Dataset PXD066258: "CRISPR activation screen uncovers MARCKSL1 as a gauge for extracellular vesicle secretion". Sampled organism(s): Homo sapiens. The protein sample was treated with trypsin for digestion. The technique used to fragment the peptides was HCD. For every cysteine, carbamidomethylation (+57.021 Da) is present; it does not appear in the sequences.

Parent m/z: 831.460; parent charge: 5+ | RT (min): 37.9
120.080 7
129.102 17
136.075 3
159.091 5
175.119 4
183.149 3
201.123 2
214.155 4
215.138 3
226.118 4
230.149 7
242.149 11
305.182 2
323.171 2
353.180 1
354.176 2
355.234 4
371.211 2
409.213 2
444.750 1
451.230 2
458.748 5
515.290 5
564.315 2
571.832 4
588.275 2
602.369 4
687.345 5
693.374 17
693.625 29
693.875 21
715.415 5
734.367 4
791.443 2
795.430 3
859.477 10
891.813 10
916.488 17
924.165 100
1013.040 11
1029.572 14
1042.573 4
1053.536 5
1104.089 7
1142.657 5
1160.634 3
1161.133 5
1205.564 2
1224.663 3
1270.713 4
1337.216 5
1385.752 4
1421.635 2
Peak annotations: y1 +R at 175.119, y10++ at 602.369, y12++ +PE at 715.415, y13++ +C at 795.430, y14++ +K at 859.477, y19++ at 1104.089, y20++ +L at 1160.634, y21++ +Q at 1224.663, y23++ +PQ at 1337.216, y23+++ at 891.813, y24++ +P at 1385.752, y24+++ at 924.165, b2 +TK at 230.149, b7++ at 409.213, b8 +V at 916.488, b8++ at 458.748, b9 +I at 1029.572, b9++ at 515.290, b10 +L at 1142.657, b10++ at 571.832, b11 +Q at 1270.713, internal LQ-CO at 214.155, internal PQ at 226.118, internal LQ at 242.149, internal PPQ at 323.171, internal PQQ at 354.176, internal ILQ at 355.234, internal PPQQ at 451.230, internal PPQQL at 564.315, internal PQSFQ at 588.275, internal PQSFQV at 687.345, immonium F at 120.080, y20++ isotope at 1161.133
Candidates:
#1 TKPQSFQVILQLPPQQLGAVFDKCPELREPLLAHVR | 90%
Modifications: only the fixed ones | Formula: C189H306N52O51S | Theoretical neutral mass: 4152.2670 Da | Bond coverage: 16 of 35 | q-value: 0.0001 | Source protein: Symplekin (SYMPK, Q92797) | Residues: 1045-1080 | Order taken from the database: T1-K2, P3-Q7, P14-Q15, G18-D22, P25-E26, L27-V35